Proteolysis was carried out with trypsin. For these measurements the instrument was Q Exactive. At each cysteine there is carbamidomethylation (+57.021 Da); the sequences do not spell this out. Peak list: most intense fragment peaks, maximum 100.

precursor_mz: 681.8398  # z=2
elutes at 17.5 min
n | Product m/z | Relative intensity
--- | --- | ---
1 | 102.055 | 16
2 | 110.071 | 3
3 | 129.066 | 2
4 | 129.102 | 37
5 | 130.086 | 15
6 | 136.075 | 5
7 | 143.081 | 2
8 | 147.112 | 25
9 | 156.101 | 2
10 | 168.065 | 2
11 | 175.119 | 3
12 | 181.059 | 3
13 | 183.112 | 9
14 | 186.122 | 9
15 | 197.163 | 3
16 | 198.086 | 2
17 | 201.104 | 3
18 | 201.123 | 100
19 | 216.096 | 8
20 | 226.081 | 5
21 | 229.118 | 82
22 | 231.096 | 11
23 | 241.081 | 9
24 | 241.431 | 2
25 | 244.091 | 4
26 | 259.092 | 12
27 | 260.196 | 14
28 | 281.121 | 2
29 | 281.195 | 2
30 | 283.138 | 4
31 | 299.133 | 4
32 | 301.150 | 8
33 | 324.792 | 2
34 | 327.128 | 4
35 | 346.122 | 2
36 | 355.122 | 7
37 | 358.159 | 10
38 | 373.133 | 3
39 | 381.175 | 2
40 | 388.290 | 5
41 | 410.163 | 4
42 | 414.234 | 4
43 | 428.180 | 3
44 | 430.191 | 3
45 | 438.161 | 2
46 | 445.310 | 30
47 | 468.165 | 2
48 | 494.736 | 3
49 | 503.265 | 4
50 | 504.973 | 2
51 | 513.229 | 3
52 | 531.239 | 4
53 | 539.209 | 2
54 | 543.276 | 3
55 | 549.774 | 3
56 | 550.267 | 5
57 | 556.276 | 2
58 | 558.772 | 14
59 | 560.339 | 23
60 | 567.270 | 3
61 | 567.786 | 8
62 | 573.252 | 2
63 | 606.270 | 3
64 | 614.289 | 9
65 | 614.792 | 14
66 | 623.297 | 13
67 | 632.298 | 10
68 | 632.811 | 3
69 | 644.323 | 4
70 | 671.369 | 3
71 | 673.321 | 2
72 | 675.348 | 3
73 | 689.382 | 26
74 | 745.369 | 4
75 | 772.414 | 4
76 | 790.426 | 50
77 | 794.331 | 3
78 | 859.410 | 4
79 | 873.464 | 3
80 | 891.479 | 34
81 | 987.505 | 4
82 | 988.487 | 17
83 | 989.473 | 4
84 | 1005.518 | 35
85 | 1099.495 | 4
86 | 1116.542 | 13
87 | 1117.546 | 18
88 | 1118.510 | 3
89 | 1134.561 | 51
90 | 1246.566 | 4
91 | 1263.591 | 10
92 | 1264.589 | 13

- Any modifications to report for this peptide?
  No modifications to list.

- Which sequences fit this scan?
  VEENTTEDGKIK (prob. 99%)

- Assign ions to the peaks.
  102.055 -> E immonium | 129.102 -> y1-H2O | 130.086 -> y1-NH3 | 147.112 -> y1 | 186.122 -> internal-GK | 198.086 -> internal-NT-H2O | 201.123 -> a2 | 216.096 -> internal-NT | 226.081 -> internal-EN-H2O | 229.118 -> b2 | 231.096 -> internal-TE | 241.081 -> internal-EE-H2O | 244.091 -> internal-EN | 259.092 -> internal-EE | 260.196 -> y2 | 301.150 -> internal-DGK | 346.122 -> internal-TED | 355.122 -> internal-EEN-H2O | 358.159 -> b3 | 373.133 -> internal-EEN | 388.290 -> y3 | 414.234 -> internal-DGKI | 430.191 -> internal-EDGK | 445.310 -> y4 | 503.265 -> y9^2+ | 558.772 -> y10-H2O^2+ | 560.339 -> y5 | 567.786 -> y10^2+ | 573.252 -> b5 | 623.297 -> y11-H2O^2+ | 632.298 -> y11^2+ | 671.369 -> y6-H2O | 673.321 -> p-NH3^2+ | 689.382 -> y6 | 772.414 -> y7-H2O | 790.426 -> y7 | 873.464 -> y8-H2O | 891.479 -> y8 | 987.505 -> y9-H2O | 988.487 -> y9-NH3 | 1005.518 -> y9 | 1116.542 -> y10-H2O | 1117.546 -> y10-NH3 | 1134.561 -> y10 | 1246.566 -> y11-NH3 | 1263.591 -> y11 | 1264.589 -> y11 isotope